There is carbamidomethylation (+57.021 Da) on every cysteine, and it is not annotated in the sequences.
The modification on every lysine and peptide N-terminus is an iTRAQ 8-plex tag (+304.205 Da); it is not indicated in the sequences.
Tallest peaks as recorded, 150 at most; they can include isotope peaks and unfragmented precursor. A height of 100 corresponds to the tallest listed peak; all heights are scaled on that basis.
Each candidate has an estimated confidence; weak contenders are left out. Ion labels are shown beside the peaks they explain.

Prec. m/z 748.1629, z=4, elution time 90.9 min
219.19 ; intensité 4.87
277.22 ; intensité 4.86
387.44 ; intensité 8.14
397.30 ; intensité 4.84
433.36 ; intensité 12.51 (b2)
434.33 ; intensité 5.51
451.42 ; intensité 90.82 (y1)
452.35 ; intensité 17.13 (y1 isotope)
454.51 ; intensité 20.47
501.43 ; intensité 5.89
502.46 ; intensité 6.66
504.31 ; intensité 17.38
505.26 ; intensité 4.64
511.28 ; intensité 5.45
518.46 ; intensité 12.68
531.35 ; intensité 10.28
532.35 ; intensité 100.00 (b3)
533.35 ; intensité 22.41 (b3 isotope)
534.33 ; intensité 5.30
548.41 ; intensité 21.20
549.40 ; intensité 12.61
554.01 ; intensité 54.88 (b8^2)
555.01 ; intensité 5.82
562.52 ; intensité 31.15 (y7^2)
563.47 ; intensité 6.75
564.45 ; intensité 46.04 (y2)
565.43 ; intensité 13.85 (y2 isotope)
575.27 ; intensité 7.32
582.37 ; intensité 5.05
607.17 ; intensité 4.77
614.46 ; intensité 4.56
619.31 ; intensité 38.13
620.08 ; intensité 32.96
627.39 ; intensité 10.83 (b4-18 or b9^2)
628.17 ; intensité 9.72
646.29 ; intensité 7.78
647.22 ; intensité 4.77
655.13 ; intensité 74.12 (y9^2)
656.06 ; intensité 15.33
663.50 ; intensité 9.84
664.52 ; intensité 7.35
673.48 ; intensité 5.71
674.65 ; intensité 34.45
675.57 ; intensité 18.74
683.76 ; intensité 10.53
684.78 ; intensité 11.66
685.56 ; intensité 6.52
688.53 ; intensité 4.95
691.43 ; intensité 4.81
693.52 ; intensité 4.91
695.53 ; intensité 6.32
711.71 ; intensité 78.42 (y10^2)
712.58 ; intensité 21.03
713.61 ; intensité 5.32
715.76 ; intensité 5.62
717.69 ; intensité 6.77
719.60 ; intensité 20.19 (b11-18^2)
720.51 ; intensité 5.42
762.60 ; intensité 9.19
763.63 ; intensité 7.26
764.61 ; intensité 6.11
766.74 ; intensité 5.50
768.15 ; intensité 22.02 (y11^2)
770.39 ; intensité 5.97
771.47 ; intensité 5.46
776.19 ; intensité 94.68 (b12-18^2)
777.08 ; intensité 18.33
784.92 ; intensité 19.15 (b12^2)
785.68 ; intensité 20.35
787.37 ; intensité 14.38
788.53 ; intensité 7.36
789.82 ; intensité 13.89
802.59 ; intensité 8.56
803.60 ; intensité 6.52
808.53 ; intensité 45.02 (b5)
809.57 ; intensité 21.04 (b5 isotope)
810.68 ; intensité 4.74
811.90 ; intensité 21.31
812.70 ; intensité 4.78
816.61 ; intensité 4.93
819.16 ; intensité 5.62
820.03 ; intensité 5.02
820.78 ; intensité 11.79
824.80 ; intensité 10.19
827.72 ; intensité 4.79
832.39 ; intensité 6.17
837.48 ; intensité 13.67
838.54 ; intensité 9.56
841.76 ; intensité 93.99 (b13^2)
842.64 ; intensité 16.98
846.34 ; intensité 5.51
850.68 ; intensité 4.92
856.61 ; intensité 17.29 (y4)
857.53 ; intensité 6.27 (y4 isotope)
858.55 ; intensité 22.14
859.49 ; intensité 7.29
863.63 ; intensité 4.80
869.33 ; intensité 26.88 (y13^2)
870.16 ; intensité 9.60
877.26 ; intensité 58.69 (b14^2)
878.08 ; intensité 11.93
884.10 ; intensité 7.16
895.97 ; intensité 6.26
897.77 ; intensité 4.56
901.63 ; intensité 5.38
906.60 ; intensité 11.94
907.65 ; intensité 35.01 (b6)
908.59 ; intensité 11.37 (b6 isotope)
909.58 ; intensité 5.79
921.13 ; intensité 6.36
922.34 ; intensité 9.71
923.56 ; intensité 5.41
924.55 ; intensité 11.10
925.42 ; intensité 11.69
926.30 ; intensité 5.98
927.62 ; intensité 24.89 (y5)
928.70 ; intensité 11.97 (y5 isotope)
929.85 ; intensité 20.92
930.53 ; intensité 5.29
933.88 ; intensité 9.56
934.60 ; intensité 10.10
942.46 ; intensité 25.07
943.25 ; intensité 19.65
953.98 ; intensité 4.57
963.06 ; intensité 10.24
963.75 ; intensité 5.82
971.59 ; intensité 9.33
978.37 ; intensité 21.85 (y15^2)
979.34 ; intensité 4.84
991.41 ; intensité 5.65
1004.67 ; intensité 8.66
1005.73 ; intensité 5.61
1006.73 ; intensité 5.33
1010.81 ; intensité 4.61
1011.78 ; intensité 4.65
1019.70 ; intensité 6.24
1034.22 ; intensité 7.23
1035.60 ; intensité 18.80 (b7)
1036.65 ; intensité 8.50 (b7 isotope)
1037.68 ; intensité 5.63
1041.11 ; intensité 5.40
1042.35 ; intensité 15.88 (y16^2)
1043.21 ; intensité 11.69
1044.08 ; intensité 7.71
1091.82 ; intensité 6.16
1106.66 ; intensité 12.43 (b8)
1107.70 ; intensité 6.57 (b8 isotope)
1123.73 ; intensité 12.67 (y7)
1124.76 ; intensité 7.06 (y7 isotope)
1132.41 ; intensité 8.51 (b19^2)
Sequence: GAVP[+15.9949]YVQAFDSLLANPVAEYLK
How sure: fair

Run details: The analysed material came from Rattus rattus. Sample conditions: material: INS-1E insulinoma cells; strain: INS-1E. The proteins had been digested by trypsin. Spectra were acquired by CID fragmentation; the instrument was LTQ Orbitrap Velos. Expect fragment mass errors of up to 0.5 m/z.